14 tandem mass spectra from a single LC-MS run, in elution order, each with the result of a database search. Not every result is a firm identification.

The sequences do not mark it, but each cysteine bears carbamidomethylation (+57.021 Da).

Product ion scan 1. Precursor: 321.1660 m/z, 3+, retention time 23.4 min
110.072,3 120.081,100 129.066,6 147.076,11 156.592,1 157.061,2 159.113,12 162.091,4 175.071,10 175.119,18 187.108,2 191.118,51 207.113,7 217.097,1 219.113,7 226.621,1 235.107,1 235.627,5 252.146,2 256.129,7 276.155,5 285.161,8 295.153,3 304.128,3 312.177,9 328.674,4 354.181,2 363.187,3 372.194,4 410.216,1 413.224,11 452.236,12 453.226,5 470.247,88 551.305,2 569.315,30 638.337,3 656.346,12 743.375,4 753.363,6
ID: AFSSVGTHR [high, 99%]
Monoisotopic mass: 960.4777 Da
Neutral mass: 960.476 Da
Fragment assignments:
- 175.119: y1+ +R
- 312.177: y2+ +H
- 156.592: y2++
- 413.224: y3+ +T
- 207.113: y3++
- 470.247: y4+ +G
- 235.627: y4++
- 569.315: y5+ +V
- 285.161: y5++
- 656.346: y6+ +S
- 328.674: y6++
- 743.375: y7+ +S
- 372.194: y7++
- 219.113: b2+ +AF
- 295.153: y2-NH3+
- 452.236: y4-H2O+
- 226.621: y4-H2O++
- 551.305: y5-H2O+
- 276.155: y5-H2O++
- 638.337: y6-H2O+
- 363.187: y7-H2O++
- 191.118: a2+
- 147.076: int SS-CO
- 157.061: int SS-H2O
- 159.113: int SV-CO
- 175.071: int SS
- 187.108: int SV
- 217.097: int FS-H2O
- 235.107: int FS
- 110.072: imm. H
- 120.081: imm. F

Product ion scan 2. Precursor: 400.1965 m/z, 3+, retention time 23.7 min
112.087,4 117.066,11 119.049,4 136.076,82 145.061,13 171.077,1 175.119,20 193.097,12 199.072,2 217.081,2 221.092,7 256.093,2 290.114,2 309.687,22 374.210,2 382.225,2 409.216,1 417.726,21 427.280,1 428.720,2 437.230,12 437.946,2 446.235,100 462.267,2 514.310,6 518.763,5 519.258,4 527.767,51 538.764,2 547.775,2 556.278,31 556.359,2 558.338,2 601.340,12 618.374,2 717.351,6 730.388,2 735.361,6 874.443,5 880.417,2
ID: SGYGSESSLRR [high, 99%]
Monoisotopic mass: 1197.5738 Da
Neutral mass: 1197.568 Da
Fragment assignments:
- 175.119: y1+ +R
- 618.374: y5+
- 309.687: y5++
- 374.210: y6++ +E
- 417.726: y7++ +S
- 446.235: y8++ +G
- 527.767: y9++ +Y
- 556.278: y10++ +G
- 145.061: b2+ +SG
- 427.280: y3-NH3+
- 514.310: y4-NH3+
- 601.340: y5-NH3+
- 730.388: y6-NH3+
- 409.216: y7-NH3++
- 874.443: y8-NH3+
- 437.230: y8-H2O++
- 518.763: y9-H2O++
- 519.258: y9-NH3++
- 290.114: b3-H2O+
- 117.066: a2+
- 193.097: int GY-CO
- 199.072: int SE-H2O
- 217.081: int SE
- 221.092: int GY
- 112.087: imm. R-NH3
- 136.076: imm. Y

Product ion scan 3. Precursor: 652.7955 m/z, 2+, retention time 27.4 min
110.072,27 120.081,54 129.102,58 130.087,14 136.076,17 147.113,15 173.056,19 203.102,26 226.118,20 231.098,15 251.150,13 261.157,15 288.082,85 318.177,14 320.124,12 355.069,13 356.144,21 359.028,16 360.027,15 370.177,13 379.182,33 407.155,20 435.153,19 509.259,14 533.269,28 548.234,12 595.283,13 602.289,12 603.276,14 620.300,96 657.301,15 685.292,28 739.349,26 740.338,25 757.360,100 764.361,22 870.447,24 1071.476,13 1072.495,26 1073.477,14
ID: DGDFLHSTNGNK [high, 99%]
Monoisotopic mass: 1303.5793 Da
Neutral mass: 1303.576 Da
Fragment assignments:
- 147.113: y1+ +K
- 261.157: y2+ +N
- 318.177: y3+ +G
- 533.269: y5+ +TN
- 620.300: y6+ +S
- 757.360: y7+ +H
- 379.182: y7++
- 870.447: y8+ +L
- 509.259: y9++ +F
- 595.283: y11++ +GD
- 173.056: b2+ +DG
- 288.082: b3+ +D
- 435.153: b4+ +F
- 548.234: b5+ +L
- 685.292: b6+ +H
- 129.102: y1-H2O+
- 130.087: y1-NH3+
- 602.289: y6-H2O+
- 603.276: y6-NH3+
- 739.349: y7-H2O+
- 740.338: y7-NH3+
- 370.177: y7-H2O++
- 407.155: a4+
- 657.301: a6+
- 251.150: int LH
- 320.124: int GDF
- 110.072: imm. H
- 120.081: imm. F

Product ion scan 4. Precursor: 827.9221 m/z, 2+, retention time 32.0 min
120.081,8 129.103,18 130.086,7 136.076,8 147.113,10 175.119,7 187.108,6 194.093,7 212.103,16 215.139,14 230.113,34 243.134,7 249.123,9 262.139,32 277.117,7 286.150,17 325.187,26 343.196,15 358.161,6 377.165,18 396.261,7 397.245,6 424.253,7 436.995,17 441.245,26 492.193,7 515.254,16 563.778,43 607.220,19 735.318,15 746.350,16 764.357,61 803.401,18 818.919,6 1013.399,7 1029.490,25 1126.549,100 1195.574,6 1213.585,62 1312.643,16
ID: QTLVSPPEGNQEISR [high, 99%]
Monoisotopic mass: 1653.8322 Da
Neutral mass: 1653.830 Da
Fragment assignments:
- 175.119: y1+ +R
- 803.401: y7+
- 1029.490: y9+ +PE
- 515.254: y9++
- 1126.549: y10+ +P
- 563.778: y10++
- 1213.585: y11+ +S
- 1312.643: y12+ +V
- 230.113: b2+ +QT
- 343.196: b3+ +L
- 1195.574: y11-H2O+
- 212.103: b2-H2O+
- 325.187: b3-H2O+
- 424.253: b4-H2O+
- 818.919: p-H2O++
- 187.108: int VS
- 215.139: int TL
- 243.134: int EI
- 397.245: int LVSP

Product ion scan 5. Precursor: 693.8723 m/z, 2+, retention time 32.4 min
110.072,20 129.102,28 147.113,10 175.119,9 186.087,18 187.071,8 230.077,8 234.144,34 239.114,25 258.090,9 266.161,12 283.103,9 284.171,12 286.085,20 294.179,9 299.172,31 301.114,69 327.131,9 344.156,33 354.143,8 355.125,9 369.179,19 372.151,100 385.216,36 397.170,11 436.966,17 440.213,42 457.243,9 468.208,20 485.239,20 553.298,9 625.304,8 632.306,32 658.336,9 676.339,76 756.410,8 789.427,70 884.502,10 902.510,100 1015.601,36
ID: ADNAIIIYQTHK [high, 99%]
Monoisotopic mass: 1385.7303 Da
Neutral mass: 1385.730 Da
Fragment assignments:
- 147.113: y1+ +K
- 284.171: y2+ +H
- 385.216: y3+ +T
- 676.339: y5+ +YQ
- 789.427: y6+ +I
- 902.510: y7+ +I
- 1015.601: y8+ +I
- 187.071: b2+ +AD
- 301.114: b3+ +N
- 372.151: b4+ +A
- 485.239: b5+ +I
- 129.102: y1-H2O+
- 266.161: y2-H2O+
- 658.336: y5-H2O+
- 884.502: y7-H2O+
- 283.103: b3-H2O+
- 354.143: b4-H2O+
- 355.125: b4-NH3+
- 468.208: b5-NH3+
- 344.156: a4+
- 457.243: a5+
- 186.087: int NA
- 230.077: int DN
- 239.114: int TH
- 299.172: int NAI
- 110.072: imm. H

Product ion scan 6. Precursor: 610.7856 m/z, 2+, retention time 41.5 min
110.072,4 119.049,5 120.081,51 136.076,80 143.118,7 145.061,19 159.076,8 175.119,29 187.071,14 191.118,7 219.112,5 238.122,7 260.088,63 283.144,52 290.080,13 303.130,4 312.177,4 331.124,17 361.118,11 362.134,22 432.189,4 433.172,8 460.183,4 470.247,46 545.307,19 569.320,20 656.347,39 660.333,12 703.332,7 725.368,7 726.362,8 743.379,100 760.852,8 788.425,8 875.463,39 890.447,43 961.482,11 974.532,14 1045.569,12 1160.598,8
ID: SGDAFSSVGTHR [high, 99%]
Monoisotopic mass: 1219.5582 Da
Neutral mass: 1219.557 Da
Fragment assignments:
- 175.119: y1+ +R
- 312.177: y2+ +H
- 470.247: y4+ +GT
- 569.320: y5+ +V
- 656.347: y6+ +S
- 743.379: y7+ +S
- 890.447: y8+ +F
- 961.482: y9+ +A
- 145.061: b2+ +SG
- 260.088: b3+ +D
- 331.124: b4+ +A
- 725.368: y7-H2O+
- 460.183: b5-H2O+
- 303.130: a4+
- 159.076: int GT
- 187.071: int DA
- 191.118: int AF-CO
- 219.112: int AF
- 110.072: imm. H
- 120.081: imm. F

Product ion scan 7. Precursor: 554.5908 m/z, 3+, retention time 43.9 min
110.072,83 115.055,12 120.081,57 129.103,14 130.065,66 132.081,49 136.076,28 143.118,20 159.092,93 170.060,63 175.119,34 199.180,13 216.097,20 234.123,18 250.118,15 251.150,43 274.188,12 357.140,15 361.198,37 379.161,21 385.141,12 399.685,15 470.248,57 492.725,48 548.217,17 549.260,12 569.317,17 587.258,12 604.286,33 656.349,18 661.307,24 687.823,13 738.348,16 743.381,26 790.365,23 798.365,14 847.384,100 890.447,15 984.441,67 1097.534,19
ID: WTNYIHGWQDRW [high, 99%]
Monoisotopic mass: 1660.7535 Da
Neutral mass: 1660.751 Da
Fragment assignments:
- 361.198: y2+ +RW
- 604.286: y4+ +QD
- 790.365: y5+ +W
- 847.384: y6+ +G
- 984.441: y7+ +H
- 492.725: y7++
- 1097.534: y8+ +I
- 549.260: y8++
- 687.823: y10++ +NY
- 738.348: y11++ +T
- 587.258: y4-NH3+
- 548.217: b4-NH3+
- 661.307: b5-NH3+
- 798.365: b6-NH3+
- 399.685: b6-NH3++
- 216.097: int TN
- 251.150: int IH
- 379.161: int TNY
- 110.072: imm. H
- 136.076: imm. Y
- 159.092: imm. W

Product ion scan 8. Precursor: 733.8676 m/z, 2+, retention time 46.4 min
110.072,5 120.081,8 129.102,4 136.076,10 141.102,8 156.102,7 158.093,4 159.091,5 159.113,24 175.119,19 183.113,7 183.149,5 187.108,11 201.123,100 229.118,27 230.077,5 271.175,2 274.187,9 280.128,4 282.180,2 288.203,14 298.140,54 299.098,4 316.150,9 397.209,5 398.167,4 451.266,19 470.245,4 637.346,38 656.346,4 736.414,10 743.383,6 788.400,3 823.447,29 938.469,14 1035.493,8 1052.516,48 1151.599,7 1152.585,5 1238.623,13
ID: DISVNDSVWYLR [high, 99%]
Monoisotopic mass: 1465.7201 Da
Neutral mass: 1465.721 Da
Fragment assignments:
- 175.119: y1+ +R
- 288.203: y2+ +L
- 451.266: y3+ +Y
- 637.346: y4+ +W
- 736.414: y5+ +V
- 823.447: y6+ +S
- 938.469: y7+ +D
- 1052.516: y8+ +N
- 1238.623: y10+ +SV
- 229.118: b2+ +DI
- 316.150: b3+ +S
- 158.093: y1-NH3+
- 271.175: y2-NH3+
- 1035.493: y8-NH3+
- 298.140: b3-H2O+
- 397.209: b4-H2O+
- 201.123: a2+
- 159.113: int SV-CO
- 187.108: int SV
- 230.077: int ND
- 136.076: imm. Y
- 159.091: imm. W

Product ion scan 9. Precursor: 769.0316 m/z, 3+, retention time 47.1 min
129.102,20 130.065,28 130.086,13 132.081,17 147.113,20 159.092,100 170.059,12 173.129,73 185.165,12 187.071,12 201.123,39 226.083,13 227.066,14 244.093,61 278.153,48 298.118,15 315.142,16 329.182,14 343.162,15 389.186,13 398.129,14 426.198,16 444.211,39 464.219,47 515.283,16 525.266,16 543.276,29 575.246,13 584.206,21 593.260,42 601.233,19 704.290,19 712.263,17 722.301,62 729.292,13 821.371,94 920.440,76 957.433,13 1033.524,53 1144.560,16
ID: SLQDVGGDANWQLVVEEGEMK with an M+1 precursor [fairly high, 90%]
Monoisotopic mass: 2303.0740 Da
Neutral mass: 2304.073 Da (M+1 peak)
Fragment assignments:
- 147.113: y1+ +K
- 278.153: y2+ +M
- 464.219: y4+ +GE
- 593.260: y5+ +E
- 722.301: y6+ +E
- 821.371: y7+ +V
- 920.440: y8+ +V
- 1033.524: y9+ +L
- 201.123: b2+ +SL
- 329.182: b3+ +Q
- 444.211: b4+ +D
- 543.276: b5+ +V
- 957.433: b10+
- 129.102: y1-H2O+
- 130.086: y1-NH3+
- 389.186: y3-H2O+
- 575.246: y5-H2O+
- 704.290: y6-H2O+
- 1144.560: y10-NH3+
- 426.198: b4-H2O+
- 525.266: b5-H2O+
- 173.129: a2+
- 515.283: a5+
- 187.071: int DA
- 244.093: int QD
- 343.162: int QDV
- 159.092: imm. W

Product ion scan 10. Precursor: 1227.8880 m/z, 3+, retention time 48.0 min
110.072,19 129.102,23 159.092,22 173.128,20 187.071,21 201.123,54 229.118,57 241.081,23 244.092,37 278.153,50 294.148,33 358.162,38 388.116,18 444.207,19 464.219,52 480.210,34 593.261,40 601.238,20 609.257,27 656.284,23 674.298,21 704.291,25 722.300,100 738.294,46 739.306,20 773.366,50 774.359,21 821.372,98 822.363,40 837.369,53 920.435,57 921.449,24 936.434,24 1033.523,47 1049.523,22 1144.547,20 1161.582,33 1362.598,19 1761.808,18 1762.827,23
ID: VEEMVQNHM(+15.99)TYSLQDVGGDANWQLVVEEGEMK [medium, 75%]; or VEEM(+15.99)VQNHMTYSLQDVGGDANWQLVVEEGEMK [very low, 15%]
The fragments leave the site open.
Neutral mass: 3680.642 Da
Fragment assignments (best match):
- 278.153: y2+ +MK
- 464.219: y4+ +GE
- 593.261: y5+ +E
- 722.300: y6+ +E
- 821.372: y7+ +V
- 920.435: y8+ +V
- 1033.523: y9+ +L
- 1161.582: y10+ +Q
- 1761.808: y16+
- 229.118: b2+ +VE
- 358.162: b3+ +E
- 129.102: y1-H2O+
- 704.291: y6-H2O+
- 1144.547: y10-NH3+
- 201.123: a2+
- 187.071: int DA
- 244.092: int QD
- 444.207: int SLQD
- 110.072: imm. H
- 159.092: imm. W

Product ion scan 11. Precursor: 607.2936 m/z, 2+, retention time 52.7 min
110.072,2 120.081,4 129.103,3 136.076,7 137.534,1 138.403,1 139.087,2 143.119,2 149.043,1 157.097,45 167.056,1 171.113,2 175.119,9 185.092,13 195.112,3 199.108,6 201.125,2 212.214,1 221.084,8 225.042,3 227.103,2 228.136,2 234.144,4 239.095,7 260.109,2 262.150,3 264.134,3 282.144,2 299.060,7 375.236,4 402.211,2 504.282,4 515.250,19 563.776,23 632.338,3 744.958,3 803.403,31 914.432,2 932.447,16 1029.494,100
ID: SPPEGNQEISR [high, 99%]
Monoisotopic mass: 1212.5735 Da
Neutral mass: 1212.573 Da
Fragment assignments:
- 175.119: y1+ +R
- 262.150: y2+ +S
- 375.236: y3+ +I
- 504.282: y4+ +E
- 632.338: y5+ +Q
- 803.403: y7+ +GN
- 402.211: y7++
- 932.447: y8+ +E
- 1029.494: y9+ +P
- 515.250: y9++
- 563.776: y10++ +P
- 185.092: b2+ +SP
- 282.144: b3+ +P
- 914.432: y8-H2O+
- 264.134: b3-H2O+
- 157.097: a2+
- 195.112: int PP
- 199.108: int PE-CO
- 227.103: int PE

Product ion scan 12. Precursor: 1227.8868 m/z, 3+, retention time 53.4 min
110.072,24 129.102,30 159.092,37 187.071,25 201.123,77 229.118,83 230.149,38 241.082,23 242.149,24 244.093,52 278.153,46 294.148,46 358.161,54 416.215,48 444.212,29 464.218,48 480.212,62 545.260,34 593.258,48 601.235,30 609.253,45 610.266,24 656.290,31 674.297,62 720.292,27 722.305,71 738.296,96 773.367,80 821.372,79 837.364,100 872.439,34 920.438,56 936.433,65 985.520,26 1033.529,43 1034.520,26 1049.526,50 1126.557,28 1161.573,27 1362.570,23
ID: VEEMVQNHM(+15.99)TYSLQDVGGDANWQLVVEEGEMK [low, 45%]; or VEEMVQNHMTYSLQDVGGDANWQLVVEEGEM(+15.99)K [very low, 35%]; or VEEM(+15.99)VQNHMTYSLQDVGGDANWQLVVEEGEMK [very low, 10%]
The fragments leave the site open.
Neutral mass: 3680.639 Da
Fragment assignments (best match):
- 278.153: y2+ +MK
- 464.218: y4+ +GE
- 593.258: y5+ +E
- 722.305: y6+ +E
- 821.372: y7+ +V
- 920.438: y8+ +V
- 1033.529: y9+ +L
- 1161.573: y10+ +Q
- 229.118: b2+ +VE
- 358.161: b3+ +E
- 129.102: y1-H2O+
- 201.123: a2+
- 244.093: int GDA
- 444.212: int SLQD
- 110.072: imm. H
- 159.092: imm. W

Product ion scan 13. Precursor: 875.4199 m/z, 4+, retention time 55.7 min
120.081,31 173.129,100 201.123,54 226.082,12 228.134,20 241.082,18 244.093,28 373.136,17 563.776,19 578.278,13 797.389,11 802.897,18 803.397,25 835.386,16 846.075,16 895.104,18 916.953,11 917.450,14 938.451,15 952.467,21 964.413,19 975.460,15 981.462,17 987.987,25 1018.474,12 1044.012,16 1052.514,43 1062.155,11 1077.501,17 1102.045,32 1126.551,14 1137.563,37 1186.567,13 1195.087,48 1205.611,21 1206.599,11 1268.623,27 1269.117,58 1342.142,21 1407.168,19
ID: SLINEEEFFDAVEAALDRQDKIEEQSQSEK with an M+1 precursor [fairly high, 90%]
Monoisotopic mass: 3496.6482 Da
Neutral mass: 3497.650 Da (M+1 peak)
Fragment assignments:
- 578.278: y5+
- 835.386: y7+ +EQ
- 964.413: y8+ +E
- 1077.501: y9+ +I
- 1205.611: y10+ +K
- 802.897: y13++ +RQD
- 916.953: y15++ +LD
- 952.467: y16++ +A
- 987.987: y17++ +A
- 1052.514: y18++ +E
- 1102.045: y19++ +V
- 1137.563: y20++ +A
- 1195.087: y21++ +D
- 1268.623: y22++ +F
- 846.075: y22+++
- 1342.142: y23++ +F
- 895.104: y23+++
- 1062.155: y27+++
- 201.123: b2+ +SL
- 1044.012: y18-NH3++
- 1186.567: y21-NH3++
- 173.129: a2+
- 226.082: int NE-H2O
- 228.134: int IN
- 244.093: int NE
- 373.136: int NEE
- 120.081: imm. F
- 803.397: y13++ isotope
- 917.450: y15++ isotope
- 1269.117: y22++ isotope

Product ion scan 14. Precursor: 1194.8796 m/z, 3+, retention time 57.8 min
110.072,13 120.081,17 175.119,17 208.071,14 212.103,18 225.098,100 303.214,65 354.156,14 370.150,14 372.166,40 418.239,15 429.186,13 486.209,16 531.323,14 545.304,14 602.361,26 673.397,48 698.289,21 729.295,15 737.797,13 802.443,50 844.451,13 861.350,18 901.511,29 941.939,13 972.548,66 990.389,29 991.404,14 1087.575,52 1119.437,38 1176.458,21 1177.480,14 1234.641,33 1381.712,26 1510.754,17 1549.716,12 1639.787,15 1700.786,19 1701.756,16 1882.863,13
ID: SHFGGPDYEEGPNSLINEEEFFDAVEAALDRQ [fairly high, 90%]
Monoisotopic mass: 3581.5859 Da
Neutral mass: 3581.617 Da
Fragment assignments:
- 1882.863: y16+
- 225.098: b2+ +SH
- 372.166: b3+ +F
- 429.186: b4+ +G
- 486.209: b5+ +G
- 698.289: b7+ +PD
- 861.350: b8+ +Y
- 990.389: b9+ +E
- 1119.437: b10+ +E
- 1176.458: b11+ +G
- 737.797: b14++ +PNS
- 354.156: b3-H2O+
- 212.103: int PN
- 110.072: imm. H
- 120.081: imm. F

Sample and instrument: organism=Homo sapiens. The spectra were recorded with HCD fragmentation.